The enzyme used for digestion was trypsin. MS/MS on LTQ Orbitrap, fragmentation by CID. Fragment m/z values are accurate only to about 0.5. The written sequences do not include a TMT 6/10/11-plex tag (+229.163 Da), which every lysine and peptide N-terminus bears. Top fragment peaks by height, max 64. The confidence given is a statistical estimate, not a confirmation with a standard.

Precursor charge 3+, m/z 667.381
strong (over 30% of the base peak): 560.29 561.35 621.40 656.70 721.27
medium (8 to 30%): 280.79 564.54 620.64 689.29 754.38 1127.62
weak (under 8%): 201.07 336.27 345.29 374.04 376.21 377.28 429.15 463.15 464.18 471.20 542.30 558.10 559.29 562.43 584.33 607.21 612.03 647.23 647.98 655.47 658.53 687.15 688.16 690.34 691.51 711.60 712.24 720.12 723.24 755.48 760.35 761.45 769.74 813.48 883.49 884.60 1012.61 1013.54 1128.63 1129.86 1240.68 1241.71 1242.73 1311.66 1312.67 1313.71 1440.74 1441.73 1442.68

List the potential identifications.
- LQLGIEEDLAEPSK	0.99

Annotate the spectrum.
y1 at 376.21, y2 at 463.15, y3 at 560.29, y3^2 at 280.79, y4 at 689.29, y4^2 at 345.29, y5 at 760.35, y8^2 at 559.29, b3 at 584.33, b5 at 754.38, b6 at 883.49, b8 at 1127.62, b8^2 at 564.54, b9 at 1240.68, b9^2 at 620.64, b10 at 1311.66, b10^2 at 656.70, b11 at 1440.74, b11^2 at 721.27, b9-18^2 at 612.03, y1+i at 377.28, y2+i at 464.18, y3+i at 561.35, y4+i at 690.34, b5+i at 755.48, y5+i at 761.45, b6+i at 884.60, b8+i at 1128.63, b11+i at 1441.73

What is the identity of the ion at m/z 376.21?
The peak at m/z 376.21 is y1: the last residue (K), charge 1+.

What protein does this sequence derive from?
Ubiquitin carboxyl-terminal hydrolase 48 (USP48, Q86UV5), residues 382 to 395.

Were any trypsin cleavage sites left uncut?
Missed sites: 0.